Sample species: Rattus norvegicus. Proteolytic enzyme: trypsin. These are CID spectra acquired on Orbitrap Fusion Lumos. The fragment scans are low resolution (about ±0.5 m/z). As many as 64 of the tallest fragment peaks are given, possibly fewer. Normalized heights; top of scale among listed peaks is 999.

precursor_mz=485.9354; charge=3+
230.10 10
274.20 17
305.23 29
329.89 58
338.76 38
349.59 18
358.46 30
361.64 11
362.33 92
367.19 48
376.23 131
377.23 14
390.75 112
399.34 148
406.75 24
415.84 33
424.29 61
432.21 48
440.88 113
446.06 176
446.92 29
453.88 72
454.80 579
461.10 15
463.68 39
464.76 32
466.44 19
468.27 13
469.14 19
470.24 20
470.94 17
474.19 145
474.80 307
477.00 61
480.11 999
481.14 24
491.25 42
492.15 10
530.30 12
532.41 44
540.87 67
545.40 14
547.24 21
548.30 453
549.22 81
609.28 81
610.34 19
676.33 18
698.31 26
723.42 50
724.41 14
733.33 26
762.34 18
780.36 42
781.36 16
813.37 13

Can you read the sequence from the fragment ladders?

Precursor (3+) at m/z 485.9354: neutral mass 1454.784 Da.

y series, read from the C-terminus, starting from water plus a proton (19.018):
y1 376.23: +357.21 = K(+229.16)
y2 491.25: +115.02 = D
y3 548.30: +57.05 = G
y4 676.33: +128.03 = Q
y5 733.33: +57.00 = G
Last y ion to MH+: 722.46 = residues not identified by this step

In the b series, reading runs from the N-terminus and begins at a proton (1.007):
b 609.28: +608.27 = residues not identified by this step
b 723.42: +114.14 = N
b 780.36: +56.94 = G

These singly charged ions give only part of the sequence: <608.27>NGQGDK(+229.16).

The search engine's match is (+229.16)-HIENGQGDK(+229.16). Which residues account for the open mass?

(+229.16)-HIE weighs 608.349, for the gap of 608.27.
Its calculated mass is 1454.788 Da, and the precursor gives 1454.784.

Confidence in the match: very strong, 99%
Annotated peaks:
ion	m/z
b3 2+	305.23
y4 2+	338.76
b4 2+	362.33
y1	376.23
y1 M+1	377.23
b5 2+	390.75
y6 2+	424.29
b6-H2O 2+ or b6-NH3 2+	446.06
b6 2+	454.80
y2-NH3 or b7-H2O 2+	474.19
precursor-H2O 3+	480.11
y2	491.25
y2 M+1	492.15
b8 2+	540.87
y3	548.30
y3 M+1	549.22
b3	609.28
b3 M+1	610.34
y4	676.33
b4	723.42
b4 M+1	724.41
y5	733.33
b5	780.36
b5 M+1	781.36